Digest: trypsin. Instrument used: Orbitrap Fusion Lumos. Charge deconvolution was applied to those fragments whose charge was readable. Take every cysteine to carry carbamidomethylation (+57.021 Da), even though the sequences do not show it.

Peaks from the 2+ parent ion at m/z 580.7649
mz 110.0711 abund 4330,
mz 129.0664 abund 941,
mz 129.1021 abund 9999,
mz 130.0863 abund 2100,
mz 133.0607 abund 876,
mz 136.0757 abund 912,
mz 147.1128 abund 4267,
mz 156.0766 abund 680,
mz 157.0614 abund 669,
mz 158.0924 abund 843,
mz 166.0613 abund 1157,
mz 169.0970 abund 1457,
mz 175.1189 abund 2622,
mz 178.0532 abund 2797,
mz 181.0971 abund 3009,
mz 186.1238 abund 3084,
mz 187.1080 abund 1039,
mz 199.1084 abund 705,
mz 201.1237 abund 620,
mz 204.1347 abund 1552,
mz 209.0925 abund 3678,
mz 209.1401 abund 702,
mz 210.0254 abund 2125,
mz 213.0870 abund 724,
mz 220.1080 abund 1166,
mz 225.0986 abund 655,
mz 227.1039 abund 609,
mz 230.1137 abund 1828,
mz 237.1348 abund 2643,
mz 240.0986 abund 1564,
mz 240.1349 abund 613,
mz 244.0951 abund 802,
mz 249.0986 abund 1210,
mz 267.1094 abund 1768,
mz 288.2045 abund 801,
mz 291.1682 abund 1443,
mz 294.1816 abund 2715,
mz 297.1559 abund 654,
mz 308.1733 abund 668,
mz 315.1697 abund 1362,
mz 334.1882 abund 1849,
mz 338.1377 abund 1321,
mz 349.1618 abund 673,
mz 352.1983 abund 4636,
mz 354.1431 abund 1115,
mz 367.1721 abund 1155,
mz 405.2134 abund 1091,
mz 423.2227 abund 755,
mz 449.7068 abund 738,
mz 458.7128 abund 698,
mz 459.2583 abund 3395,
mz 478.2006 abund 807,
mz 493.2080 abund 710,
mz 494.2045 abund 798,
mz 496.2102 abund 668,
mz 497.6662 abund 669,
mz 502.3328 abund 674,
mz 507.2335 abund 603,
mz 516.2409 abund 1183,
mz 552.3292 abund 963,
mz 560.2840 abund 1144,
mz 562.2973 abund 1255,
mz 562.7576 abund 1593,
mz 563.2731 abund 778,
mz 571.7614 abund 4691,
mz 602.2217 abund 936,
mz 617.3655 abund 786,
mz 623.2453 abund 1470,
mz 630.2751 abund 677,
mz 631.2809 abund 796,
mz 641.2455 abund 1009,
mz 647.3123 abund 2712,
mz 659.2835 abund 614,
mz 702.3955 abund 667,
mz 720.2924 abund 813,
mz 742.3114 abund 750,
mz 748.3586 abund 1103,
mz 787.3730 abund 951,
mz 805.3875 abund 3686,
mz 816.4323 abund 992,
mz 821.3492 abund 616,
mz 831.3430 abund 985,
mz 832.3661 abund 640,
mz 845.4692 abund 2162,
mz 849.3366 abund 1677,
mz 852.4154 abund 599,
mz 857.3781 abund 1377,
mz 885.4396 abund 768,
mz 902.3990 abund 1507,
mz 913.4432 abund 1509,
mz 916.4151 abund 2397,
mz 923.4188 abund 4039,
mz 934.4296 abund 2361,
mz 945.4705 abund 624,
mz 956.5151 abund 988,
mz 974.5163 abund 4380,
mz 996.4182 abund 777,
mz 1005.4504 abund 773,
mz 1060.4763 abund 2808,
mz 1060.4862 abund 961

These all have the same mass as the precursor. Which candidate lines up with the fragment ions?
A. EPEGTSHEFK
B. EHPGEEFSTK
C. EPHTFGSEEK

Candidate A: EPEGTSHEFK.

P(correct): 0.99
Peaks accounted for:
ion	m/z
y1	147.1128
y2	294.1816
y3	423.2227
y4	560.2840
y5	647.3123
y6	748.3586
y7	805.3875
y8	934.4296
y9(2+)	516.2409
b2	227.1039
y1-H2O	129.1021
y1-NH3	130.0863
y3-H2O	405.2134
y7-H2O	787.3730
y8-H2O	916.4151
y8-H2O(2+)	458.7128
y9-H2O(2+)	507.2335
b2-H2O	209.0925
b3-H2O	338.1377
b5-H2O	496.2102
b7-H2O	720.2924
b8-H2O	849.3366
b9-H2O	996.4182
a2	199.1084
precursor-H2O(2+)	571.7614
internal-SHE	354.1431
imm(H)	110.0711